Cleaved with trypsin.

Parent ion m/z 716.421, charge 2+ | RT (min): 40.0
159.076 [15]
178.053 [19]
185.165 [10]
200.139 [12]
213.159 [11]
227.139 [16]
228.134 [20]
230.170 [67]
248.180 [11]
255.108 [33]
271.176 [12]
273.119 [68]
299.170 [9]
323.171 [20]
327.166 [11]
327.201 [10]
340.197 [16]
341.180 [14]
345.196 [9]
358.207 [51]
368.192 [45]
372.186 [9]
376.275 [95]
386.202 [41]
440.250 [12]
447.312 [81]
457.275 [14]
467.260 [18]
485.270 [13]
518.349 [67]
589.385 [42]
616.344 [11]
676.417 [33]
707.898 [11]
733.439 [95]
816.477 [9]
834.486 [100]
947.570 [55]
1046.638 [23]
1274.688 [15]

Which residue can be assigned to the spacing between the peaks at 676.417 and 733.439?
The observed gap, 57.022, agrees with the residue mass of glycine (G), 57.021.

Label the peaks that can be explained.
  159.076 b2
  185.165 internal-IV-CO
  213.159 internal-IV
  228.134 internal-GGI
  230.170 whole tag
  255.108 b4-H2O
  273.119 b4
  299.170 internal-AGGI
  327.201 internal-GGIV
  358.207 a5
  368.192 b5-H2O
  376.275 y1
  386.202 b5
  447.312 y2
  457.275 a6
  467.260 b6-H2O
  485.270 b6
  518.349 y3
  589.385 y4
  676.417 y5
  733.439 y6
  816.477 y7-H2O
  834.486 y7
  947.570 y8
  1046.638 y9

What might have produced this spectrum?
SAGGIVLTGSAAAK(tmt) - 0.99

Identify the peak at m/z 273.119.
At m/z 273.119 the ion is b4, which denotes the first 4 residues (SAGG), charge 1+.

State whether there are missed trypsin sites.
The peptide contains none.